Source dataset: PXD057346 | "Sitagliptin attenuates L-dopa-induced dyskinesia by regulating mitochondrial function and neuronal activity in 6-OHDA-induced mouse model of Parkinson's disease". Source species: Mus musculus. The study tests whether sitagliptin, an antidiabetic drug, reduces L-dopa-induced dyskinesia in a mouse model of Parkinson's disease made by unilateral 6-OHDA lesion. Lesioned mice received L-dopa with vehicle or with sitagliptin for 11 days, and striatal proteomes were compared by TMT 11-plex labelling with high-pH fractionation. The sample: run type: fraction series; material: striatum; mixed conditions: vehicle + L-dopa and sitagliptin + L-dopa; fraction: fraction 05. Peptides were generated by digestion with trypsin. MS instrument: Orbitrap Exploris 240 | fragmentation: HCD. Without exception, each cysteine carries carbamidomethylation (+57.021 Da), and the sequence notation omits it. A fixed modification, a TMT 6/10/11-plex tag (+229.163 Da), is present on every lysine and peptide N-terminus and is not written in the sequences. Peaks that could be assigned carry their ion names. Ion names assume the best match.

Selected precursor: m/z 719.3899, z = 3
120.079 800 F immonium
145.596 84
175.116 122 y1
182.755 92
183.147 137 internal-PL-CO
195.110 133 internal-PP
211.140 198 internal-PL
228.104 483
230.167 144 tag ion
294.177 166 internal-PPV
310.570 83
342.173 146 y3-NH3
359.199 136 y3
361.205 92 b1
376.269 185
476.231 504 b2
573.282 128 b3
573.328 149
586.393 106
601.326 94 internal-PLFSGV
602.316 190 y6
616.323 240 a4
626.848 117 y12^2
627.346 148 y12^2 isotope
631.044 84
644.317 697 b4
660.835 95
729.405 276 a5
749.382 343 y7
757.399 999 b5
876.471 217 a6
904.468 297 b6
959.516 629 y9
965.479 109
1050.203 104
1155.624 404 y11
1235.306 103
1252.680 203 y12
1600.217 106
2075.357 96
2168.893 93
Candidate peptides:
1) MDPALFPPVPLFSGVPSR (99%)
Theoretical neutral mass: 2155.1703 Da; Mass error: -10.4 ppm; Intensity explained: 79%; Taxon: Mus musculus